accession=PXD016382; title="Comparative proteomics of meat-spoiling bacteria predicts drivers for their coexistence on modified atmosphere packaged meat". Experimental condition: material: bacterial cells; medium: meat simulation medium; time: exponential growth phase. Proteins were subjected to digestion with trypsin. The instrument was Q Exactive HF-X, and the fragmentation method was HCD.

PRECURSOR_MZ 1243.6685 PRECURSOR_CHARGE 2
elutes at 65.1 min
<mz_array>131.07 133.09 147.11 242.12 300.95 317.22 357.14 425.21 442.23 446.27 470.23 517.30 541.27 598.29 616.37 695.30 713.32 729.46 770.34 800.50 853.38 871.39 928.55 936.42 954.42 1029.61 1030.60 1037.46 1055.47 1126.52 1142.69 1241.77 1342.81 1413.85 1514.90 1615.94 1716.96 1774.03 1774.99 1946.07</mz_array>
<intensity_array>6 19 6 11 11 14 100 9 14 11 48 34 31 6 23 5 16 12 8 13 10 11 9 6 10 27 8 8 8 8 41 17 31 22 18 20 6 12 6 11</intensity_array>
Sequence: (+26.02)-TNDIAGDGTTTATVLTQAIVAEGLK (confidence 0.90)
Precursor error: +12.6 ppm
Bonds covered: 22 of 24
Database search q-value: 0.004
Observed mass: 2485.322 Da
Ion assignments:
y1: 147.11
b2: 242.12
y3: 317.22
b3: 357.14
a4: 442.23
y4: 446.27
b4: 470.23
y5: 517.30
b5: 541.27
b6: 598.29
y6: 616.37
b7-H2O: 695.30
b7: 713.32
y7: 729.46
b8: 770.34
y8: 800.50
b9-H2O: 853.38
b9: 871.39
y9: 928.55
b10-H2O: 954.42
y10: 1029.61
b11-H2O: 1055.47
b12-H2O: 1126.52
y11: 1142.69
y12: 1241.77
y13: 1342.81
y14: 1413.85
y15: 1514.90
y16: 1615.94
y18: 1774.03
y20: 1946.07